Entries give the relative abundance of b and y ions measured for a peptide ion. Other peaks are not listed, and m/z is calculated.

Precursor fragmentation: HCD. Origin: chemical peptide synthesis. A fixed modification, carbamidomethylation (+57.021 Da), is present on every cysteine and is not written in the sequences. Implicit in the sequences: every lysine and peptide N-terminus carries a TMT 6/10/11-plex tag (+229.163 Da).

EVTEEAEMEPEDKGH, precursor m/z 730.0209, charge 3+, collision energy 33
156.077: 20% = y1
213.098: 10% = y2
285.682: 3% = y3^2
343.195: 14% = y4^2
359.213: 5% = b1
407.716: 4% = y5^2
456.243: 83% = y6^2
458.281: 9% = b2
559.329: 12% = b3
570.356: 14% = y3
685.383: 13% = y4
688.371: 25% = b4
814.426: 11% = y5
817.414: 46% = b5
888.451: 40% = b6
911.478: 100% = y6
988.482: 4% = b13^2
1016.993: 10% = b14^2
1017.494: 91% = b7
1040.521: 12% = y7
1148.534: 14% = b8
1277.577: 22% = b9

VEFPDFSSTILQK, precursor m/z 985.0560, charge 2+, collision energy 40
329.239: 48% = b1
376.276: 34% = y1
458.281: 100% = b2
504.334: 23% = y2
605.350: 29% = b3
617.418: 22% = y3
702.402: 1% = b4
730.502: 6% = y4
817.429: 22% = b5
831.550: 3% = y5
918.582: 3% = y6
964.498: 3% = b6
1005.614: 3% = y7
1051.530: 3% = b7
1138.562: 2% = b8
1152.683: 3% = y8
1239.609: 2% = b9
1352.694: 1% = b10
1364.762: 3% = y10

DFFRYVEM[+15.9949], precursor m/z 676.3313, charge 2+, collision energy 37
166.053: 20% = y1
295.096: 5% = y2
345.197: 56% = b1
394.164: 2% = y3
398.221: 79% = b4^2
479.753: 21% = b5^2
492.266: 53% = b2
529.287: 41% = b6^2
593.808: 100% = b7^2
639.334: 42% = b3
795.435: 5% = b4
958.498: 5% = b5
1007.466: 11% = y7
1057.567: 5% = b6
1186.609: 5% = b7

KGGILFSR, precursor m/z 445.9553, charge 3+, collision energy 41
175.119: 89% = y1
262.151: 14% = y2
294.218: 4% = b1^2
322.728: 5% = b2^2
351.239: 58% = b3^2
407.781: 100% = b4^2
409.219: 18% = y3
464.323: 63% = b5^2
522.303: 18% = y4
537.857: 8% = b6^2
635.388: 5% = y5
692.409: 7% = y6
701.471: 11% = b3
749.430: 34% = y7
814.555: 8% = b4
927.639: 3% = b5

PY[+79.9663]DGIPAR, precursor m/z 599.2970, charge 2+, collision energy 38
175.119: 74% = y1
246.156: 5% = y2
343.209: 84% = y3
456.293: 8% = y4
513.314: 100% = y5
570.253: 4% = b2
628.341: 4% = y6
685.280: 57% = b3
742.301: 36% = b4
855.385: 52% = b5
871.371: 3% = y7
952.438: 3% = b6
1023.475: 19% = b7